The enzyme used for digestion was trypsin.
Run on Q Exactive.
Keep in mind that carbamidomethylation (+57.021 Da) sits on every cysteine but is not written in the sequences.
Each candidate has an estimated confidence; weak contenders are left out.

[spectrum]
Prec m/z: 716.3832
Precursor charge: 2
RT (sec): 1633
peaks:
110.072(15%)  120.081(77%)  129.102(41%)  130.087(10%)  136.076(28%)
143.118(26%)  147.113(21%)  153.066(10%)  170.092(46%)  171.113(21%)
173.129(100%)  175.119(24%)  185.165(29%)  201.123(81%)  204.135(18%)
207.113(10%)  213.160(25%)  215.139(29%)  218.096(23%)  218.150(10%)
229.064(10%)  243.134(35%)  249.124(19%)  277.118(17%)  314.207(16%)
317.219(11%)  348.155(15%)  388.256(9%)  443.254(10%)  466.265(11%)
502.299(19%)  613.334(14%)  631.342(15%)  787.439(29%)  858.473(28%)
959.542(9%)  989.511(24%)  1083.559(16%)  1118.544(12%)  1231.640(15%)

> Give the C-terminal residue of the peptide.
K, that is, lysine.

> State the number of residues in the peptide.
Its length is 14 residues.

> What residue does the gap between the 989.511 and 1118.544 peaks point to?
The gap equals 129.033 and corresponds to glutamate (E), which has a residue mass of 129.043.

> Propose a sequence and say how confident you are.
TVLEMAGVENALGK (0.90)

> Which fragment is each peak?
129.102: y1-H2O; 130.087: y1-NH3; 143.118: internal LG-CO; 147.113: y1; 171.113: internal LG; 173.129: a2; 185.165: internal VL-CO; 201.123: b2; 204.135: y2; 213.160: internal VL; 215.139: internal LE-CO; 243.134: internal LE; 314.207: b3; 317.219: y3; 388.256: y4; 443.254: b4; 502.299: y5; 613.334: y6-H2O; 631.342: y6; 787.439: y8; 858.473: y9; 989.511: y10; 1118.544: y11; 1231.640: y12

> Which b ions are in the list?
b2, b3 and b4.

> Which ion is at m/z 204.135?
The ion at m/z 204.135 is y2, corresponding to the last 2 residues (GK), charge 1+.